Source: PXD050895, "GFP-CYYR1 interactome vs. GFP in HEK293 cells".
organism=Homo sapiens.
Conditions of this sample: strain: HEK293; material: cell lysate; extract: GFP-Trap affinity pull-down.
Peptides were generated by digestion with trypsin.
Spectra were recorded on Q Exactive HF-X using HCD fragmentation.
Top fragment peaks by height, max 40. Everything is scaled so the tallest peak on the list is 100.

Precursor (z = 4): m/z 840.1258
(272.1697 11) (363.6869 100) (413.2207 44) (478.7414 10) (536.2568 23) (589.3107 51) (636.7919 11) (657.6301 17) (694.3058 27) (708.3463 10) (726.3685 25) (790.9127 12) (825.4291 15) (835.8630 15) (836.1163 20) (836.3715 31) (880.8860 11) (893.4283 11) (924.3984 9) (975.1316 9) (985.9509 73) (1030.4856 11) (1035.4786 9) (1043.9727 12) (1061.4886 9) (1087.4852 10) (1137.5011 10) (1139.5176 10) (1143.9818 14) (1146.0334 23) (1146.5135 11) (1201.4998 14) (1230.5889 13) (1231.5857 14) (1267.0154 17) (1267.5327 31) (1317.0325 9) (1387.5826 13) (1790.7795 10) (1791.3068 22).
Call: RGDFIHVMDNSDPNWWKGACHGQT[Dehydrated]GM[Oxidation]FPR (0.30)
Measured neutral mass: 3356.474 Da
Peaks accounted for:
272.1697 → y2
363.6869 → b6^2
413.2207 → b7^2
478.7414 → b8^2
536.2568 → b9^2
589.3107 → b5
636.7919 → b11^2
657.6301 → b16^3
694.3058 → b12^2
708.3463 → b6-18
726.3685 → b6
825.4291 → b7
835.8630 → precursor-17^4
836.1163 → precursor-17^4 13C
836.3715 → precursor-17^4 13C2
985.9509 → b16^2
1143.9818 → y20^2
1201.4998 → y21^2
1267.0154 → y22^2
1387.5826 → b12